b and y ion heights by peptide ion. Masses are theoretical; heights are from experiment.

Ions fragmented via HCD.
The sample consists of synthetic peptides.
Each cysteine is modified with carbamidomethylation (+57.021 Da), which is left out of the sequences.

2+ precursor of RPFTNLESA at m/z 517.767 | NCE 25
177.087 62 y2
254.161 4 b2
306.130 4 y3
308.664 1 b5 2+
365.206 10 b6 2+
401.230 3 b3
419.214 1 y4
429.727 20 b7 2+
473.243 27 b8 2+
502.277 3 b4
533.257 1 y5
616.320 28 b5
729.404 46 b6
858.447 100 b7
945.479 8 b8

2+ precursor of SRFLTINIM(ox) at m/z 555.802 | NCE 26
166.053 100 y1
244.140 3 b2
279.137 59 y2
359.716 1 b6 2+
391.209 2 b3
393.180 21 y3
416.737 10 b7 2+
473.279 6 b8 2+
504.293 20 b4
506.264 7 y4
605.341 18 b5
607.312 5 y5
718.425 44 b6
832.468 100 b7
867.464 1 y7
945.552 84 b8

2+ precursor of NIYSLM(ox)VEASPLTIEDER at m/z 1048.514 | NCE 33
175.119 15 y1
228.134 66 b2
304.162 68 y2
391.198 29 b3
419.188 14 y3
478.230 15 b4
548.231 24 y4
591.314 6 b5
661.315 18 y5
738.349 15 b6
762.363 18 y6
837.417 6 b7
875.447 4 y7
966.460 3 b8
972.500 100 y8
1037.497 2 b9
1059.532 72 y9
1124.529 2 b10
1130.569 70 y10
1259.611 86 y11
1358.680 48 y12
1505.715 16 y13
1618.799 4 y14
1705.831 7 y15

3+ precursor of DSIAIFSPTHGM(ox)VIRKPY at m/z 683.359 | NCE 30
182.081 7 y1
203.066 12 b2
279.134 15 y2
316.150 43 b3
387.187 59 b4
407.229 4 y3
490.273 1 y8 2+
500.271 6 b5
558.803 9 y9 2+
563.330 6 y4
609.327 2 y10 2+
647.340 1 b6
657.853 43 y11 2+
676.414 3 y5
701.369 46 y12 2+
774.903 100 y13 2+
831.445 55 y14 2+
866.964 65 y15 2+
922.518 1 y7
923.506 4 y16 2+
979.539 7 y8
1116.598 2 y9
1217.646 1 y10
1314.699 3 y11
1401.731 1 y12

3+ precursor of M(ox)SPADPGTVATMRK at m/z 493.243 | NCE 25
147.113 4 y1
235.075 24 b2
303.673 2 y5 2+
353.207 3 y6 2+
434.254 1 y3
480.768 28 y9 2+
518.192 3 b5
535.302 7 y4
538.282 11 y10 2+
573.800 8 y11 2+
606.339 15 y5
622.327 100 y12 2+
665.843 9 y13 2+
672.266 1 b7
705.408 5 y6
773.313 3 b8
806.455 1 y7
863.477 1 y8
960.530 10 y9
1075.556 2 y10

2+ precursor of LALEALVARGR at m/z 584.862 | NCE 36
175.119 22 y1
185.128 100 b2
232.140 22 y2
279.677 4 y5 2+
298.213 26 b3
336.219 6 y6 2+
371.738 71 y7 2+
388.242 5 y3
427.255 22 b4
436.259 19 y8 2+
459.279 17 y4
492.801 70 y9 2+
498.292 22 b5
528.320 65 y10 2+
558.347 29 y5
671.431 24 y6
710.445 2 b7
742.468 39 y7
871.511 29 y8
937.583 6 b9
984.595 15 y9
994.604 7 b10
1055.632 6 y10

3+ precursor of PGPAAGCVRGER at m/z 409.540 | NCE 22
155.081 12 b2
175.119 2 y1
252.134 1 b3
323.171 2 b4
361.183 1 y3
394.208 2 b5
417.206 7 y7 2+
452.725 13 y8 2+
488.243 14 y9 2+
526.751 1 b11 2+
536.769 64 y10 2+
565.280 100 y11 2+
611.261 1 b7

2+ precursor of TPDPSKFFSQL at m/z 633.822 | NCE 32
132.102 17 y1
199.108 41 b2
260.160 12 y2
314.135 61 b3
347.193 9 y3
411.187 3 b4
460.729 4 b8 2+
477.258 22 y8 2+
498.219 7 b5
504.245 7 b9 2+
534.772 2 y9 2+
568.275 13 b10 2+
583.298 21 y10 2+
626.314 10 b6
641.329 5 y5
769.424 9 y6
773.383 9 b7
856.456 9 y7
920.451 24 b8
953.509 100 y8
1007.483 21 b9
1068.536 28 y9
1135.542 9 b10
1165.589 3 y10

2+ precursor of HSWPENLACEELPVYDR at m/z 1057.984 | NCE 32
175.119 18 y1
225.098 57 b2
411.178 46 b3
453.209 7 y3
649.330 27 y5
762.414 14 y6
852.898 15 y14 2+
891.457 11 y7
945.938 26 y15 2+
1020.500 9 y8
1180.530 26 y9
1251.567 43 y10
1353.553 4 b11
1364.651 13 y11
1466.637 6 b12
1478.694 16 y12
1607.737 8 y13
1704.790 100 y14
1890.869 20 y15
1977.901 11 y16

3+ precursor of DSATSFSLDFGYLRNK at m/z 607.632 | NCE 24
147.113 12 y1
203.066 31 b2
261.156 7 y2
274.103 11 b3
375.151 14 b4
449.251 9 y7 2+
462.183 4 b5
606.822 32 y10 2+
680.356 59 y11 2+
723.872 78 y12 2+
774.396 100 y13 2+
809.915 72 y14 2+
853.431 6 y15 2+
897.494 8 y7

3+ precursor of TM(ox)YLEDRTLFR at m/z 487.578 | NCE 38
175.119 25 y1
249.090 12 b2
322.187 7 y2
346.714 40 y5 2+
404.227 32 y6 2+
412.154 2 b3
435.271 6 y3
468.749 14 y7 2+
525.291 35 y8 2+
536.319 11 y4
606.822 100 y9 2+
680.340 4 y10 2+

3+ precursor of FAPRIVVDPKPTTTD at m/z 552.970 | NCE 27
134.045 53 y1
219.113 53 b2
235.092 40 y2
236.637 1 b4 2+
293.179 3 b5 2+
336.140 2 y3
342.713 12 b6 2+
380.198 21 y7 2+
392.247 3 b7 2+
437.711 2 y8 2+
449.761 6 b8 2+
472.267 3 b4
498.287 2 b9 2+
534.241 21 y5
562.335 1 b10 2+
585.351 10 b5
610.861 1 b11 2+
661.385 5 b12 2+
662.336 3 y6
671.372 1 y12 2+
684.419 27 b6
711.909 15 b13 2+
719.899 100 y13 2+
755.417 7 y14 2+
759.388 68 y7
762.433 10 b14 2+
783.488 22 b7
874.415 7 y8
898.515 59 b8
973.484 3 y9
995.567 2 b9
1123.662 3 b10

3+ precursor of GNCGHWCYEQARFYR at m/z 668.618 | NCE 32
172.072 9 b2
175.119 11 y1
332.102 7 b3
338.182 1 y2
420.727 12 y6 2+
485.249 6 y7 2+
485.251 6 y3
526.183 12 b5
566.780 8 y8 2+
646.796 46 y9 2+
712.262 4 b6
739.835 100 y10 2+
808.365 33 y11 2+
836.875 59 y12 2+
840.448 2 y6
872.293 2 b7
915.367 1 b14 2+
916.891 31 y13 2+
1164.399 2 b9